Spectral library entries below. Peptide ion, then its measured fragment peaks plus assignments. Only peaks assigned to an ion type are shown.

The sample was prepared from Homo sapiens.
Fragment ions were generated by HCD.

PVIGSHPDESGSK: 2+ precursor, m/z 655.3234
110.072  4 [immonium H]
129.103  12 [y1-H2O]
130.087  5 [y1-NH3]
147.113  5 [y1]
169.134  100 [a2]
197.129  71 [b2]
216.135  4 [y2-H2O]
225.098  3 [int SH]
234.144  5 [y2]
291.167  4 [y3]
310.213  6 [b3]
378.198  20 [y4]
395.206  6 [int IGSH]
507.243  19 [y5]
557.260  5 [y11++]
557.760  5 [y11++ M+1]
573.318  5 [b6-H2O]
591.326  14 [b6]
622.272  4 [y6]
701.307  7 [y7-H2O]
719.322  85 [y7]
856.390  6 [y8]
1000.439  25 [y10]
1113.516  29 [y11]
Est. probability: 99%

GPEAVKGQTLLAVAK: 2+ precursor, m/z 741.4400
127.087  30 [a2]
129.102  100 [y1-H2O]
130.086  24 [y1-NH3]
147.112  54 [y1]
155.081  29 [b2]
197.128  16 [int TL-H2O]
200.138  10 [y2-H2O]
201.086  17 [int EA]
215.139  36 [int TL]
218.150  92 [y2]
227.102  9 [int PE]
284.124  46 [b3]
298.139  19 [int PEA]
317.217  34 [y3]
337.150  8 [b4-H2O]
355.161  73 [b4]
388.255  25 [y4]
426.235  49 [a5]
436.218  9 [b5-H2O]
454.229  51 [b5]
491.272  22 [b10++]
501.338  9 [y5]
514.827  16 [y10++]
582.320  20 [b6]
583.334  20 [b12++]
599.879  17 [y12++]
715.468  8 [y7]
900.550  84 [y9]
981.539  26 [b10]
1028.645  71 [y10]
1165.661  36 [b12]
1264.733  19 [b13]
1335.768  9 [b14]
Est. probability: 99%